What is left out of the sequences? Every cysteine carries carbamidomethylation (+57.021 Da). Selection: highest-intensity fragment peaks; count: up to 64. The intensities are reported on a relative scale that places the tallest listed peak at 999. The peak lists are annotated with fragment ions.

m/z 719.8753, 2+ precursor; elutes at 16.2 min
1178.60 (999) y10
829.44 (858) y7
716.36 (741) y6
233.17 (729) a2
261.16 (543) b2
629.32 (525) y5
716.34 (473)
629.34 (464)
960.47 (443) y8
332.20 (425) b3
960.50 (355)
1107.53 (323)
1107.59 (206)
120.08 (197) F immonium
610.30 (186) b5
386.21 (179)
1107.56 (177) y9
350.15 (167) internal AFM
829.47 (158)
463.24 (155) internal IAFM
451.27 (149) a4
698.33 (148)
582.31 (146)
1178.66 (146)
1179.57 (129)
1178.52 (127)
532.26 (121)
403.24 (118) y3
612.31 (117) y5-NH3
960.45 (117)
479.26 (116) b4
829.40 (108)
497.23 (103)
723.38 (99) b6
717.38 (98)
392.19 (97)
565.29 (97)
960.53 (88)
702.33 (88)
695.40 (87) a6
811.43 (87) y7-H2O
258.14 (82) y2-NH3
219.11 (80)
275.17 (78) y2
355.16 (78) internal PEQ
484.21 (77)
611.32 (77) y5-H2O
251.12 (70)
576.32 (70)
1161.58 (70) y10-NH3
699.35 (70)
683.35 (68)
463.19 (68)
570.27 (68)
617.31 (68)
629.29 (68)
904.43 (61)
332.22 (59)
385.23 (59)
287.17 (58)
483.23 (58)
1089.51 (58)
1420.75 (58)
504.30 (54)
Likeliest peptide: FIAFMLSPEQQK (confidence 99%)
PTMs: none
Chemical formula: C67H103N15O18S
Calculated mass: 1437.7326 Da
Precursor error: +2.4 ppm
Intensity explained: 60%
Cleavages seen: 8 of 11
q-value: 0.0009
Precursor neutral mass: 1437.736 Da

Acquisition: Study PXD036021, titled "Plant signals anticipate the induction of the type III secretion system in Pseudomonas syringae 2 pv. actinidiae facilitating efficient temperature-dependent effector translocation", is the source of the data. Sample from Pseudomonas syringae. Protease for the digest: trypsin. Measured on TripleTOF 5600.